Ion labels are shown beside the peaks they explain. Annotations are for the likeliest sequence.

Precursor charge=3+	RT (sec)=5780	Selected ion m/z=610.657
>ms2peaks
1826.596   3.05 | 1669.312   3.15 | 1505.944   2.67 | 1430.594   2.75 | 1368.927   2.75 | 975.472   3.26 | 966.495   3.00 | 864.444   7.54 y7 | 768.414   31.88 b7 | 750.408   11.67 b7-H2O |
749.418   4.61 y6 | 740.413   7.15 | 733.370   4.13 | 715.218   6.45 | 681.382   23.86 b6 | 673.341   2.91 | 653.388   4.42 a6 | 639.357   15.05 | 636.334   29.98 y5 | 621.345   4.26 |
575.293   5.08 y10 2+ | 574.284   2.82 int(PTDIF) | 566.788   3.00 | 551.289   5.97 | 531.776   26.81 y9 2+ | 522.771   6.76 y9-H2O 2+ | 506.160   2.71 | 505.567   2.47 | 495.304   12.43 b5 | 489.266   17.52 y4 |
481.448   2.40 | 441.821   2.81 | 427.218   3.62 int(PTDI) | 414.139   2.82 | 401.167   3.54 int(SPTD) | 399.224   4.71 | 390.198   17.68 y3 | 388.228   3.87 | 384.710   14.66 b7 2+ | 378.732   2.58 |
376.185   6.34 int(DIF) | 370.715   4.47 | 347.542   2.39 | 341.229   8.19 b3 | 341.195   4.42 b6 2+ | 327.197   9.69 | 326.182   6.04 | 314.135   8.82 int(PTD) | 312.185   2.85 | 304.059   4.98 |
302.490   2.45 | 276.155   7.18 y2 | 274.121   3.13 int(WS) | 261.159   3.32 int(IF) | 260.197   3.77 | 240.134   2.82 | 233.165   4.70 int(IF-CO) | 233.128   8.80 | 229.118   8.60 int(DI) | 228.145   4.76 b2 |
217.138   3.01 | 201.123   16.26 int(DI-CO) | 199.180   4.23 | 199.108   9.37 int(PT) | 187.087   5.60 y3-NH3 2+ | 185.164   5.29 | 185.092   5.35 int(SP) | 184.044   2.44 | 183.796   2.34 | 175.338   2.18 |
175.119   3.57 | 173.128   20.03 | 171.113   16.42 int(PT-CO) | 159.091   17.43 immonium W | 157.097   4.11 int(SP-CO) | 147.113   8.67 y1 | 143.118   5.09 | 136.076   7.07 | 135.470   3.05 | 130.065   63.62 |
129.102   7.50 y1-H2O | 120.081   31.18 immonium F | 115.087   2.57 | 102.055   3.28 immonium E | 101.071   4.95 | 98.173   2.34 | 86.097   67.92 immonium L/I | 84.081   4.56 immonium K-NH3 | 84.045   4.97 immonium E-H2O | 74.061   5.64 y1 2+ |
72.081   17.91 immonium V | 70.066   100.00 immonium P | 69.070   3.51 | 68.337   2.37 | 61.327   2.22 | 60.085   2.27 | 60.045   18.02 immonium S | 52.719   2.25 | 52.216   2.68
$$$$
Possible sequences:
* ARLPGWSPTDIFVNEK: almost certain
Modifications: none | Chemical formula: C84H128N22O24 | Theoretical neutral mass: 1828.9472 Da | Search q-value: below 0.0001 | Organism: Cryptococcus neoformans | Observed mass: 1828.949 Da | Residues the ladder does not order: A1-R2, P4-G5, P8-T9

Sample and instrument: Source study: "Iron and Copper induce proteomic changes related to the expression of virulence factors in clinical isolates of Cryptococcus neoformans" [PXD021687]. The biological material was derived from Cryptococcus neoformans VNI. Conditions of this sample: strain: clinical isolate 2807 (VNI); material: cytoplasmic protein extract of yeast cells; medium: minimal medium. Proteins were cut into peptides with trypsin. Acquisition instrument: Q Exactive HF.